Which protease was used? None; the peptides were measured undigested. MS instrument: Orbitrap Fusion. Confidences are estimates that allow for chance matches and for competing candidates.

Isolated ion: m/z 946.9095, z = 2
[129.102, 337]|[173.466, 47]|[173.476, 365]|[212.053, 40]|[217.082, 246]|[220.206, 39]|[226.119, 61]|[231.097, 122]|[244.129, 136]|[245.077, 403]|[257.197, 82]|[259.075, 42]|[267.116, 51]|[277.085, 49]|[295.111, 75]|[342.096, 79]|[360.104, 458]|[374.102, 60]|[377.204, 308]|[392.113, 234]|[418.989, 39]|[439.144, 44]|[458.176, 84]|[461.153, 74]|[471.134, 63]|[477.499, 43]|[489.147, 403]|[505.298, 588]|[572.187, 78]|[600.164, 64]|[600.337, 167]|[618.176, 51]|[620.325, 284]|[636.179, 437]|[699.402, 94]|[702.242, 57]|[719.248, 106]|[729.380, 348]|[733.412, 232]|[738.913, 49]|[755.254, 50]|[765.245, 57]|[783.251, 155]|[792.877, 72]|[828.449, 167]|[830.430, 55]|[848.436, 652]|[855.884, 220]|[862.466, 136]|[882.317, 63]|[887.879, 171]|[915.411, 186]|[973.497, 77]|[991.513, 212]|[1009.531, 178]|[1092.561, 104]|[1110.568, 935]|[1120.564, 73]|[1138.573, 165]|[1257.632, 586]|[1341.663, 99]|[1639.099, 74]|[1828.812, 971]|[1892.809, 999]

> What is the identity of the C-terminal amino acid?
Threonine, written T.

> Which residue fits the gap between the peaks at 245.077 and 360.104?
The distance between the peaks is 115.027, which fits the residue mass of aspartate (D), 115.027.

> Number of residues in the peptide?
It has 15 residues.

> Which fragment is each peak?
{"a2": 217.082, "y2-H2O": 231.097, "int DK": 244.129, "b2": 245.077, "int KK": 257.197, "int EM[Oxidation]-H2O": 259.075, "int M[Oxidation]F-CO": 267.116, "int EM[Oxidation]": 277.085, "int M[Oxidation]F": 295.111, "b3-H2O": 342.096, "b3": 360.104, "int DEM[Oxidation]-H2O": 374.102, "y3": 377.204, "int DEM[Oxidation]": 392.113, "int M[Oxidation]FY": 458.176, "a4": 461.153, "b4-H2O": 471.134, "b4": 489.147, "y4": 505.298, "b5-CH4SO": 572.187, "b5-H2O": 618.176, "y5": 620.325, "b5": 636.179, "b6-CH4SO": 719.248, "y6": 733.412, "a6": 755.254, "b6-H2O": 765.245, "b6": 783.251, "y7-H2O": 830.430, "y7": 848.436, "b7-CH4SO": 882.317, "y9-H2O": 1092.561, "y9": 1110.568, "y10": 1257.632, "prec": 1892.809}

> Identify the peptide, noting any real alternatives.
DEDEM[Oxidation]FYVDLDKKET
Reliability: confident, 99%
Other possibilities: n/a

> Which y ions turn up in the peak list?
y3, y4, y5, y6, y7, y9 and y10.